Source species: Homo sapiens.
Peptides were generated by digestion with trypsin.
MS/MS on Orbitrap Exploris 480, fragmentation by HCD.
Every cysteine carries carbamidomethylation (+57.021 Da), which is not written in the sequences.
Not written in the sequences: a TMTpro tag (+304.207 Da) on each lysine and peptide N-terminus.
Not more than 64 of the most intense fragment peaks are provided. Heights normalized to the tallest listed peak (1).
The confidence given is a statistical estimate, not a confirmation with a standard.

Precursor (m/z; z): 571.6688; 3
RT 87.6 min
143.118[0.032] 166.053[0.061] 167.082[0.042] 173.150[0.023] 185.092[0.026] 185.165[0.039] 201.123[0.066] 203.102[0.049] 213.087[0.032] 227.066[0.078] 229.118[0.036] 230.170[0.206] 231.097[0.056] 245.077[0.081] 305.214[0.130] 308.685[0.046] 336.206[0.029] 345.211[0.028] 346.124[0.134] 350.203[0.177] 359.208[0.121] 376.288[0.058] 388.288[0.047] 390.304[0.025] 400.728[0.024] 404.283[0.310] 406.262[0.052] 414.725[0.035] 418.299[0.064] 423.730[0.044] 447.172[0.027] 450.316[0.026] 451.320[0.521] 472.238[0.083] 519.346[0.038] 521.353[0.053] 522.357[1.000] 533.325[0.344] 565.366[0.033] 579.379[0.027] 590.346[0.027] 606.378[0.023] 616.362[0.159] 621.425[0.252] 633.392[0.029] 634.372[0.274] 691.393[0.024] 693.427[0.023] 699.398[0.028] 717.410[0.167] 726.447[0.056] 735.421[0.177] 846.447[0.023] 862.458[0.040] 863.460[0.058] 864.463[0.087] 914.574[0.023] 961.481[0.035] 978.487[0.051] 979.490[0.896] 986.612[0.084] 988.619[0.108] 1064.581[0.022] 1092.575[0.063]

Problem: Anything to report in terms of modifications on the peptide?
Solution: No, nothing to report.

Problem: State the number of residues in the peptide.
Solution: 10 residues long.

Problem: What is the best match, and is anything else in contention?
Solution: VETTEDLVAK
Certainty: 0.99

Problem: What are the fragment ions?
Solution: 185.092 is internal-TT-H2O; 201.123 is internal-DL-CO; 203.102 is internal-TT; 213.087 is internal-ET-H2O; 227.066 is internal-ED-H2O; 229.118 is internal-DL; 231.097 is internal-ET; 245.077 is internal-ED; 305.214 is whole tag; 346.124 is internal-TED; 376.288 is a1+; 404.283 is b1+; 447.172 is internal-TTED; 451.320 is y1+; 522.357 is y2+; 533.325 is b2+; 606.378 is a3+; 616.362 is b3-H2O+; 621.425 is y3+; 634.372 is b3+; 717.410 is b4-H2O+; 735.421 is b4+; 846.447 is b5-H2O+; 864.463 is b5+; 961.481 is b6-H2O+; 979.490 is b6+; 1064.581 is a7+; 1092.575 is b7+

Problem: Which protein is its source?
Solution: Electron transfer flavoprotein subunit beta (ETFB, P38117), residues 239 to 248.